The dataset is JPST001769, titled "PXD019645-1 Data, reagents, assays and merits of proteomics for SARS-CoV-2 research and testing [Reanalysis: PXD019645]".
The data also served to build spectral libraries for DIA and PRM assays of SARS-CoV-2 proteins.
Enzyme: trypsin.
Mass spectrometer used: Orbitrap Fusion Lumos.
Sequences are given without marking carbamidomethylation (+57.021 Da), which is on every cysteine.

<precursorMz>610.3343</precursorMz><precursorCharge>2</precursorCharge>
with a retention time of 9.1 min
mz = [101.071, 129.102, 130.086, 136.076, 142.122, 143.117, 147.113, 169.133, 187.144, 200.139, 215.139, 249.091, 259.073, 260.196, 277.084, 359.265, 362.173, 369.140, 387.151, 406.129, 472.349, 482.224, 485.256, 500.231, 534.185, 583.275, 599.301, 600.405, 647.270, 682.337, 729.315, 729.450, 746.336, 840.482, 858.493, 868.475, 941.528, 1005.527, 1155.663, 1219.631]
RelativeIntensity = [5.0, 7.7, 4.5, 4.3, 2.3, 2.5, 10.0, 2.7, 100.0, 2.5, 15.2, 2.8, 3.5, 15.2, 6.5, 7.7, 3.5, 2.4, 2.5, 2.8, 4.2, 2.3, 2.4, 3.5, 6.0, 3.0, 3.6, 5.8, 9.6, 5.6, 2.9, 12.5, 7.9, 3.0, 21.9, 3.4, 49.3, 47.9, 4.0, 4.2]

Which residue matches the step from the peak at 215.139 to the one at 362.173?
Taking the difference yields 147.034, in agreement with methionine (M) with oxidation, residue mass 147.035.

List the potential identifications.
1) TIM[Oxidation]EEQLVLK, probability 0.99

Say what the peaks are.
m/z 147.113: y1+
m/z 260.196: y2+
m/z 359.265: y3+
m/z 472.349: y4+
m/z 600.405: y5+
m/z 729.450: y6+
m/z 858.493: y7+
m/z 1005.527: y8+
m/z 215.139: b2+
m/z 362.173: b3+
m/z 129.102: y1-H2O+
m/z 130.086: y1-NH3+
m/z 840.482: y7-H2O+
m/z 941.528: y8-CH4SO+
m/z 187.144: a2+
m/z 249.091: int(M[Oxidation]E-CO)
m/z 259.073: int(M[Oxidation]E-H2O)
m/z 277.084: int(M[Oxidation]E)
m/z 369.140: int(EEQ-H2O)
m/z 387.151: int(EEQ)
m/z 406.129: int(M[Oxidation]EE)
m/z 500.231: int(EEQL)
m/z 534.185: int(M[Oxidation]EEQ)
m/z 101.071: imm Q

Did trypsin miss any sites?
Zero missed sites.